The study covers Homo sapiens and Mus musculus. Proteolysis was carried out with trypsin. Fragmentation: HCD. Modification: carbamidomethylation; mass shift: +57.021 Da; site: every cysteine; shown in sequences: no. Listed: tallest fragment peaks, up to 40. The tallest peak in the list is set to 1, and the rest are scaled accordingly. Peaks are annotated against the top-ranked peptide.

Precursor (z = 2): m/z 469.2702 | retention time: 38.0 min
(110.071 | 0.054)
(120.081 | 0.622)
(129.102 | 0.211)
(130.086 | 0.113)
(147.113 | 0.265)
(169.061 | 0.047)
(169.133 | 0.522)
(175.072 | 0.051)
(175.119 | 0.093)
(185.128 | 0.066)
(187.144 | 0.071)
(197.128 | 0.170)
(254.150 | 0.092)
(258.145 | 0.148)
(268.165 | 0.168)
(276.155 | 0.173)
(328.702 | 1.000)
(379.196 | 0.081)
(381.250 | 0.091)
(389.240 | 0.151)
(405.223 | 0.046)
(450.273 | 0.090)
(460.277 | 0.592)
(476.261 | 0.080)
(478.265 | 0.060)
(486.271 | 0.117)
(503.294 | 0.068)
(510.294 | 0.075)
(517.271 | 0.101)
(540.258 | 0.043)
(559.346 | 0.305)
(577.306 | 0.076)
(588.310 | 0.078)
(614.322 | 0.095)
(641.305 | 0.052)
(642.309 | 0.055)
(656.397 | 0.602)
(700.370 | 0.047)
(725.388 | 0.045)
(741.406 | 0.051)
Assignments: y_1-H2O (129.102), y_1-NH3 (130.086), y_1 (147.113), b_2 (169.061), internal-PV-CO (169.133), internal-AL (185.128), internal-PV (197.128), a_3 (254.150), y_2-H2O (258.145), internal-GLP (268.165), y_2 (276.155), y_6^2 (328.702), b_4 (379.196), internal-LPVA (381.250), y_3 (389.240), a_5 (450.273), y_4 (460.277), b_5 (478.265), internal-PVALE (510.294), y_5 (559.346), y_6 (656.397)
Sequence: [Glu->pyro-Glu]-EGLPVALEK (0.75) / another sequence or form (0.25)